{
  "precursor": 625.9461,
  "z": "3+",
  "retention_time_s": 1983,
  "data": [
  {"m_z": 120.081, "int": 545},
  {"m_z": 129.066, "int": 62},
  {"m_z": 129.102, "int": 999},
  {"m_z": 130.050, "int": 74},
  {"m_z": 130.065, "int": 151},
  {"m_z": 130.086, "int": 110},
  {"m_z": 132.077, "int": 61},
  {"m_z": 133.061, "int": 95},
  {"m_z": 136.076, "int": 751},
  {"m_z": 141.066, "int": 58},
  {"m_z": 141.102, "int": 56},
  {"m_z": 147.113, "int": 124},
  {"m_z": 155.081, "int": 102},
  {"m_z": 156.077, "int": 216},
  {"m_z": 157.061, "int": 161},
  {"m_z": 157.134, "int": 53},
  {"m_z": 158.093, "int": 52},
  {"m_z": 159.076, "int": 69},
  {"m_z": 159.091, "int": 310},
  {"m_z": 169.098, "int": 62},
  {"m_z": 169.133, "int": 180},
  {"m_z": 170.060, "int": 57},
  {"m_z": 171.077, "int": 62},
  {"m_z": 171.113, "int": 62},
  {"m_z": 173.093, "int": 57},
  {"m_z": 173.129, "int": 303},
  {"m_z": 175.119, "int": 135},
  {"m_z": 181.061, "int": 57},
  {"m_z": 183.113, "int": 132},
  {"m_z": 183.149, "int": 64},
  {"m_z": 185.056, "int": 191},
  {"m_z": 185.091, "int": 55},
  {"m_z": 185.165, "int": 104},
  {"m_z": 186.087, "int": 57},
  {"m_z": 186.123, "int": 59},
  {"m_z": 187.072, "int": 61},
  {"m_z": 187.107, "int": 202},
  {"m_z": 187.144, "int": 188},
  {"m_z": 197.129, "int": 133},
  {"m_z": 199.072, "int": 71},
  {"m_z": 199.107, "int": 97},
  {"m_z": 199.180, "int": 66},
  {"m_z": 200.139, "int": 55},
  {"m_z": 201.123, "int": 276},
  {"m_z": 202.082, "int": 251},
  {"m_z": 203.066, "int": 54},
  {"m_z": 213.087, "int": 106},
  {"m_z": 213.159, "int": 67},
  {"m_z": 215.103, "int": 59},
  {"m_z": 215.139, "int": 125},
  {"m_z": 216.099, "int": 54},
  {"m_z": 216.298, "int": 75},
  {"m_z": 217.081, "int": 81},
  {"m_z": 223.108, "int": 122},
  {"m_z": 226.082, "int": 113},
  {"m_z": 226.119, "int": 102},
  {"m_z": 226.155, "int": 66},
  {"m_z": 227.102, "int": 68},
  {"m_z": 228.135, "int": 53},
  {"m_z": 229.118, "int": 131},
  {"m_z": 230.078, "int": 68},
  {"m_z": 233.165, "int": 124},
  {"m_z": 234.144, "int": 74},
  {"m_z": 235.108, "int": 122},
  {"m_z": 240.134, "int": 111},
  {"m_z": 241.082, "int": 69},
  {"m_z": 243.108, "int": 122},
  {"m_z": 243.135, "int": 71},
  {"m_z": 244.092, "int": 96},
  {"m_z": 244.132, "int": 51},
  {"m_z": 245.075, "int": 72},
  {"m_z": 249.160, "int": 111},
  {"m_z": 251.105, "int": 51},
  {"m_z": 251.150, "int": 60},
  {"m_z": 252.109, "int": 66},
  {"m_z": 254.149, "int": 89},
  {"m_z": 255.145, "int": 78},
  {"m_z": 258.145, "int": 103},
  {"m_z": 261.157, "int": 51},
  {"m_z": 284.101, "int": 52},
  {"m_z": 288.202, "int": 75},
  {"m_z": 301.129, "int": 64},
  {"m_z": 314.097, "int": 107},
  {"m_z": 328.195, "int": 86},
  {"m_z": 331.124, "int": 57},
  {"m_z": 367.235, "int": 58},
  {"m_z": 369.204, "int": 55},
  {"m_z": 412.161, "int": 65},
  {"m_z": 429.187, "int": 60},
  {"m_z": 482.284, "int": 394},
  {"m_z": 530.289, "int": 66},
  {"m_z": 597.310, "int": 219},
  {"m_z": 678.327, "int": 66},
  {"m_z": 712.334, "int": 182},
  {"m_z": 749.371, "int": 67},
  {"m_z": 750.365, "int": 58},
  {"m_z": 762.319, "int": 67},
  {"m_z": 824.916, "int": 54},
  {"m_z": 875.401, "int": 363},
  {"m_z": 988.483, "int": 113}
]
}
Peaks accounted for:
136.076  imm Y
159.091  imm W
185.056  b2-17
202.082  b2
288.202  y2
314.097  b3-17
331.124  b3
429.187  int. WNQ
482.284  y4
597.310  y5
712.334  y6
875.401  y7
988.483  y8
Sequence: SNEEWNQIYDDGHRL
Chance of being right: 99%
Modified residues: none
Molecular formula: C80H114N24O29
Calculated mass: 1874.8184 Da
Precursor error: -1.0 ppm
Matched intensity: 25%
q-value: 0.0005

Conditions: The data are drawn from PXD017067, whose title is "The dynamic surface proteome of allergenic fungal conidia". Live conidia washed in ammonium bicarbonate, shaved with trypsin for 5 min, filtered and dried; secreted proteins purified by C4 SPE and digested. Nano-RSLC C18 reversed-phase, Q Exactive Plus/HF, positive mode, Top10 DDA with HCD. Sample conditions: organism: Alternaria alternata; material: resting conidia. Cleavage enzyme: trypsin.